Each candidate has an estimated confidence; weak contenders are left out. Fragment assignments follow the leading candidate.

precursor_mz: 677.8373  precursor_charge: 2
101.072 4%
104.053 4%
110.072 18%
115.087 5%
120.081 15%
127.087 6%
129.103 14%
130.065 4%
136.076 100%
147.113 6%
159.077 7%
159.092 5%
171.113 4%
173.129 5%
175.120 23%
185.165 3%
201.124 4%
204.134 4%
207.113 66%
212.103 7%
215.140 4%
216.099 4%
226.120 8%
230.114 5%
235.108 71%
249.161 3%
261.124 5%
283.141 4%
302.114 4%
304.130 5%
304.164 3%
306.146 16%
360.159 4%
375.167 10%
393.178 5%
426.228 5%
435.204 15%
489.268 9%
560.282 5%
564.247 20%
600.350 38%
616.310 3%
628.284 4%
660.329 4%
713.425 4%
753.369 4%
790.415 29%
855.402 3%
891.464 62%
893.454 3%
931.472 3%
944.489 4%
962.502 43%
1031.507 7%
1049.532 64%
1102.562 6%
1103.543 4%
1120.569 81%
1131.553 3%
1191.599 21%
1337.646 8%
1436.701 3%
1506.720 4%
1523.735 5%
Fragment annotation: 175.120 (y1) | 304.164 (y2) | 435.204 (y3) | 564.247 (y4) | 790.415 (y6) | 891.464 (y7) | 962.502 (y8) | 1049.532 (y9) | 1120.569 (y10) | 1191.599 (y11) | 235.108 (b2) | 306.146 (b3) | 393.178 (b4) | 944.489 (y8-H2O) | 1102.562 (y10-H2O) | 1103.543 (y10-NH3) | 375.167 (b4-H2O) | 207.113 (a2) | 159.077 (AS internal) | 212.103 (AAS-H2O internal) | 215.140 (TL internal) | 230.114 (AAS internal) | 104.053 (M immonium) | 136.076 (Y immonium)
Putative IDs:
#1 YAASATLLEMER [99%]
PTMs: none
Precursor mass error: +0.1 ppm
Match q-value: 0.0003
Order not shown by the fragments: none

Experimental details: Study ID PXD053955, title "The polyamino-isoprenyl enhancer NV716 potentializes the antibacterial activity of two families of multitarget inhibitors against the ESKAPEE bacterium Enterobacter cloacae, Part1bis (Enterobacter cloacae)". Organism of origin: Enterobacter cloacae. The sample: strain: ATCC 23355; material: cell lysate; extract: streptavidin enrichment of click-labelled proteins. Digestion: trypsin. Measured on Q Exactive Plus. Peaks come from MaxQuant's processed lists, in which most multiply charged fragments are given as 1+.